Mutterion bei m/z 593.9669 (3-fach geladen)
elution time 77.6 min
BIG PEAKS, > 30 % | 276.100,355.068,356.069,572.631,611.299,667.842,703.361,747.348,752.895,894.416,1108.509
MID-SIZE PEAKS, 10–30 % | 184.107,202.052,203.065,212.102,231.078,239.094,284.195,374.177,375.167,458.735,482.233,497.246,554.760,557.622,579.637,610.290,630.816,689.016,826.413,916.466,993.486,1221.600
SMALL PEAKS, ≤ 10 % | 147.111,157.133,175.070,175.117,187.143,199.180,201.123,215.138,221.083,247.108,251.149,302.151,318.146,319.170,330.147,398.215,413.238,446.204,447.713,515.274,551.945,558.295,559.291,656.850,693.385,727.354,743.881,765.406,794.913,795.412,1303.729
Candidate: (+57.02)-AM(+15.99)VALIDVFHQYSGR
Assignment confidence: 80%
Next best: another sequence or form - 20%
Observed mass: 1778.879 Da
Interpreted peaks: {"y1": 175.12, "b2-CH4SO": 212.10, "internal M(+15.99)V": 247.11, "b2": 276.10, "internal VAL": 284.20, "internal M(+15.99)VA": 318.15, "y3": 319.17, "y6(2+)": 374.18, "b3": 375.17, "internal ALID": 413.24, "b4": 446.20, "y7(2+)": 447.71, "y4": 482.23, "y8(2+)": 497.25, "y9(2+)": 554.76, "b5": 559.29, "precursor-CH4SO(3+)": 572.63, "y5": 610.29, "y10(2+)": 611.30, "y11(2+)": 667.84, "y12(2+)": 703.36, "y6": 747.35, "y13(2+)": 752.90, "y14(2+)": 826.41, "y7": 894.42, "y8": 993.49, "y9": 1108.51, "y10": 1221.60}

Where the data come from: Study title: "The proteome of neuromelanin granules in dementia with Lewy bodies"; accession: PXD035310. The sample is from Homo sapiens. Proteolytic enzyme: trypsin. Setup: Orbitrap Fusion Lumos, HCD.